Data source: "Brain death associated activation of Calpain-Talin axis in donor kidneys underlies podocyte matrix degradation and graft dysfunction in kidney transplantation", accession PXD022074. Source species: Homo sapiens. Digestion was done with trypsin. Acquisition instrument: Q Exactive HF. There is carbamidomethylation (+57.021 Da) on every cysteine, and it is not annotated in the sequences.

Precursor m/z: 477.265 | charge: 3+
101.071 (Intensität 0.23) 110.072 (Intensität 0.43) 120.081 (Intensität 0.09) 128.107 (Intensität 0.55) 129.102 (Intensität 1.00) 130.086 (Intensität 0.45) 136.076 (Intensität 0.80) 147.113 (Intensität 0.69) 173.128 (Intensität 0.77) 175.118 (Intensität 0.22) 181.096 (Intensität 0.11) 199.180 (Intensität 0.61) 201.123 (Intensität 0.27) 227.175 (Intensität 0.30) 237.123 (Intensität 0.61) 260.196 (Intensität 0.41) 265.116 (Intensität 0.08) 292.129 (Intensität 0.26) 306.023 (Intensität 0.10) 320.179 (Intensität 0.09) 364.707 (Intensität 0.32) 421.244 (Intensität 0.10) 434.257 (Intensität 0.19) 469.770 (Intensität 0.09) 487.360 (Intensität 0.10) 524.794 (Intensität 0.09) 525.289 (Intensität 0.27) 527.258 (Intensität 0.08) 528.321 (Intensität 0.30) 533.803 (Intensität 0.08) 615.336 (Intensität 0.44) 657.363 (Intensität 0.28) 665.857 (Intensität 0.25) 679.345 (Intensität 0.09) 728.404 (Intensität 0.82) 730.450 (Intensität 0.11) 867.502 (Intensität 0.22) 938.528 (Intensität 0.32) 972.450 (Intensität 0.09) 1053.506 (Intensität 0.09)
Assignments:
| m/z | ion |
|---|---|
| 147.113 | y1 |
| 260.196 | y2 |
| 487.360 | y4 |
| 730.450 | y6 |
| 867.502 | y7 |
| 434.257 | y7(2+) |
| 469.770 | y8(2+) |
| 533.803 | y9(2+) |
| 615.336 | y10(2+) |
| 665.857 | y11(2+) |
| 201.123 | b2 |
| 129.102 | y1-H2O |
| 130.086 | y1-NH3 |
| 524.794 | y9-H2O(2+) |
| 525.289 | y9-NH3(2+) |
| 1053.506 | b9-H2O |
| 527.258 | b9-H2O(2+) |
| 173.128 | a2 |
| 237.123 | internal TY-CO |
| 265.116 | internal TY |
| 292.129 | internal YQ |
| 101.071 | immonium Q |
| 110.072 | immonium H |
| 136.076 | immonium Y |
Possible peptides:
1) VTYQAHQDKVIK (near certain)
Formula: C64H104N18O19
Calculated monoisotopic mass: 1428.7725 Da
Bonds covered: 9 of 11
Protein match: Microsomal triglyceride transfer protein large subunit (MTTP, P55157)
Location: 176-187
Species: Homo sapiens
Stretches of unproven order: Q7-D8, K9-V10